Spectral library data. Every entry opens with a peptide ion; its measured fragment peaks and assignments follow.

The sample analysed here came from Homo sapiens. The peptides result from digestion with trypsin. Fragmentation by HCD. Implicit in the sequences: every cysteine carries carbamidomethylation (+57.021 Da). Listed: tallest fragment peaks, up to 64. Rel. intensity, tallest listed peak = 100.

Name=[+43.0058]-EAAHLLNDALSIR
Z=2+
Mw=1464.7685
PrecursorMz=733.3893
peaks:
183.1879 6%;
209.1035 5% <internal AH>;
223.1547 5% <internal HL-CO>;
224.2284 12%;
242.1498 4%;
244.0923 28% <b2>;
251.1492 13% <internal HL>;
280.1397 6% <internal AAH>;
315.1295 8% <b3>;
323.2969 8%;
375.2341 9% <y3>;
381.1853 4%;
391.1705 4%;
409.1819 9%;
424.1931 14% <a4>;
435.1654 7%;
452.1880 56% <b4>;
474.2877 5%;
505.2880 6%;
521.3526 4%;
522.2645 8%;
523.3277 7%;
559.3553 29% <y5>;
562.3608 6%;
562.8627 8%;
565.2717 29% <b5>;
571.8672 5%;
576.3292 55% <y10++>;
581.3359 6%;
611.8456 17% <y11++>;
647.3651 21% <y12++>;
674.3806 11% <y6>;
678.3557 11% <b6>;
696.4011 6%;
702.8817 29%;
704.3996 13%;
707.4531 5%;
711.8867 54%;
712.4962 12%;
713.3785 7%;
724.3802 7% <p-H2O++>;
724.8775 28% <p-NH3++>;
774.4064 5%;
788.4236 50% <y7>;
826.5905 4%;
878.5459 7%;
882.5398 9%;
901.5084 100% <y8>;
907.4256 5% <b8>;
907.5869 7%;
915.4868 6%;
925.6573 5%;
978.4553 5% <b9>;
991.6440 4%;
1002.5154 6%;
1014.5920 83% <y9>;
1040.6836 5%;
1066.5309 11%;
1124.7286 5%;
1151.6514 33% <y10>;
1202.7220 6%;
1222.6959 6% <y11>;
1303.8094 13%;
1315.8121 15%
$$$$
Reliability: 99%

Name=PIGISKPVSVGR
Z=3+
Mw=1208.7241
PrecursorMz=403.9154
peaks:
110.0715 13%;
112.0877 1% <R-NH3 immonium>;
120.0813 7%;
122.0815 2%;
129.1023 41%;
136.0755 2%;
143.1178 10% <internal IG-CO>;
158.0928 2% <y1-NH3>;
169.1336 12% <internal PV-CO>;
171.1126 7% <internal IG>;
172.1086 1%;
175.1191 8% <y1>;
183.1493 52% <a2>;
197.1284 5% <internal PV>;
197.6027 2%;
198.1057 2%;
198.1236 7% <internal SK-H2O>;
211.1441 8% <b2>;
215.1140 2% <y2-NH3>;
216.1343 35% <internal SK>;
223.0628 6%;
240.1331 1% <internal GIS-H2O>;
257.1393 1%;
258.1454 3% <internal GIS>;
268.1656 7% <b3>;
281.0511 3%;
284.1598 1% <internal PVS>;
285.1330 2%;
288.2027 5%;
299.0610 13%;
307.6841 8% <y6++>;
320.2627 1%;
331.2063 2% <y3>;
353.2549 6% <a4>;
371.2284 1% <internal IGIS>;
381.2528 2% <b4>;
418.2402 29% <y4>;
491.2959 1% <y10-H2O++>;
500.3015 14% <y10++>;
517.3091 12% <y5>;
556.8434 2% <y11++>;
597.3427 2%;
614.3620 100% <y6>;
742.4584 5% <y7>;
822.6808 1%;
829.4900 8% <y8>;
868.1165 2%;
978.7217 2%;
1127.2661 2%
$$$$
Reliability: 99%

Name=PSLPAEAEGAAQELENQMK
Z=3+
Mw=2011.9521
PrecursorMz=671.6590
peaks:
101.0713 26% <Q immonium>;
102.0552 51% <E immonium>;
115.0865 7%;
129.1022 15% <y1-H2O>;
130.0864 18% <y1-NH3>;
147.1130 37% <y1>;
155.0818 7%;
167.0816 24% <b2-H2O>;
169.0970 23% <internal PA>;
183.0759 11% <internal AE-H2O>;
185.0923 18% <b2>;
200.1025 47% <internal AQ>;
201.0872 28% <internal AE>;
226.0819 7%;
241.0822 12%;
243.1086 20% <internal NQ>;
243.1340 12% <internal EL>;
258.1081 33% <internal QE>;
278.1544 30% <y2>;
280.1666 29% <b3-H2O>;
298.1398 44% <internal PAE>;
298.1756 23% <b3>;
312.1183 18%;
329.1464 15% <internal AQE>;
333.6757 15%;
369.1769 33% <internal PAEA>;
389.1871 14% <y3-NH3>;
398.1977 39%;
406.2112 11% <y3>;
426.7081 48%;
462.2249 21%;
466.2659 17% <b5>;
498.2151 26%;
501.2392 33% <y8-H2O++>;
503.2301 11% <y4-NH3>;
520.2554 68% <y4>;
528.2429 13%;
577.2980 20% <b6-H2O>;
595.3079 51% <b6>;
626.2749 25%;
631.2883 12% <y5-H2O>;
632.2776 15%;
648.3350 27% <b7-H2O>;
649.2955 68% <y5>;
666.3456 37% <b7>;
725.3167 13%;
762.3802 100% <y6>;
795.3889 21% <b8>;
796.3803 12%;
834.3969 24% <b9-H2O>;
852.4090 59% <b9>;
854.4045 16%;
873.4294 23%;
874.4043 15% <y7-NH3>;
891.4256 97% <y7>;
895.4436 14%;
905.4370 21% <b10-H2O>;
923.4492 44% <b10>;
995.4766 13%;
1001.4692 12% <y8-H2O>;
1002.4576 48% <y8-NH3>;
1019.4825 42% <y8>;
1090.5184 28% <y9>;
1092.5278 12%
$$$$
Reliability: 99%

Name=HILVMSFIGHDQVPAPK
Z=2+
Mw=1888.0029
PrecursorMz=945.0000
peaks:
120.0809 18% <F immonium>;
129.1026 30% <y1-H2O>;
130.0865 13% <y1-NH3>;
136.0758 23%;
147.1132 25% <y1>;
175.1194 24%;
178.1338 11%;
212.1031 10%;
215.1391 11%;
223.1556 100% <a2>;
226.1546 12% <y2-H2O>;
243.1346 17%;
244.1658 71% <y2>;
251.1505 90% <b2>;
315.2024 11% <y3>;
323.1449 10%;
331.1983 37%;
346.2247 57% <b3-H2O>;
364.2335 34% <b3>;
412.2555 84% <y4>;
422.2150 14%;
435.3101 6% <a4>;
463.3026 34% <b4>;
511.3240 10% <y5>;
594.3419 16% <b5>;
597.2563 10%;
607.3959 25%;
639.3766 12% <y6>;
689.8572 11% <b12++>;
697.8807 11%;
739.3878 12% <b13++>;
797.3917 11%;
805.3933 21%;
810.4329 13% <b7-H2O>;
819.9315 10% <y15++>;
828.4426 13% <b7>;
884.4246 13%;
885.4697 8%;
886.4756 9%;
886.6302 12%;
922.4724 11%;
923.4692 12%;
927.4902 20%;
936.4901 12% <p-NH3++>;
941.5240 11% <b8>;
948.4951 28% <y9>;
1015.4804 17%;
1061.5681 16% <y10>;
1077.6447 13%;
1128.5397 6%;
1208.6213 14% <y11>;
1227.6204 25%;
1250.6337 13% <b11>;
1295.6783 21% <y12>;
1296.6818 24% <y12 isotope>;
1378.6935 13% <b12>;
1395.7194 12%;
1396.7438 9%;
1418.8251 10%;
1426.7087 28% <y13>;
1477.7527 26% <b13>;
1525.7704 21% <y14>;
1526.7966 13%;
1638.8848 39% <y15>
$$$$
Reliability: 90%

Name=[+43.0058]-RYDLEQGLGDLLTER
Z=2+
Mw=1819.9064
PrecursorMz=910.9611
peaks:
136.0758 2% <Y immonium>;
158.0925 2% <y1-NH3>;
175.1191 17% <y1>;
183.0877 3%;
200.1142 5% <b1>;
215.1392 2% <internal LT>;
226.1188 2%;
231.0977 3% <internal TE>;
250.0854 2%;
269.1246 2%;
285.1561 2%;
287.1349 2% <y2-NH3>;
304.1626 2% <y2>;
364.1615 2%;
388.1832 6% <y3-NH3>;
405.2085 2% <y3>;
418.1724 2%;
435.1982 4%;
444.1520 3%;
453.2097 2% <b7++>;
461.1781 15% <b3-NH3>;
478.2043 14% <b3>;
518.2937 2% <y4>;
574.2642 3% <b4-NH3>;
631.3775 33% <y5>;
677.3325 2%;
703.3090 3% <b5-NH3>;
720.3290 5% <b5>;
746.4086 2% <y6>;
803.4260 5% <y7>;
848.3967 3% <b6>;
867.4454 2%;
880.4459 3%;
880.9447 12%;
888.3931 2% <b7-NH3>;
889.4575 38%;
893.4531 2%;
893.9432 5%;
901.9611 3% <p-H2O++>;
902.4475 100% <p-NH3++>;
905.4188 3% <b7>;
973.5336 10% <y9>;
1018.5068 3% <b8>;
1032.5051 2%;
1075.5538 2%;
1084.5615 4% <y10-NH3>;
1101.5968 11% <y10>;
1147.5511 3%;
1173.5167 12% <b10-NH3>;
1190.5419 15% <b10>;
1230.6345 6% <y11>;
1286.6122 2% <b11-NH3>;
1303.6482 2% <b11>;
1343.7169 14% <y12>;
1416.7400 3% <b12>;
1440.7518 2% <y13-H2O>;
1441.7384 2% <y13-NH3>;
1458.7640 2% <y13>;
1500.7480 2% <b13-NH3>;
1604.8080 2% <y14-NH3>;
1621.8254 3% <y14>;
1629.7690 2% <b14-NH3>;
1630.7991 3%;
1647.8257 3%
$$$$
Reliability: 99%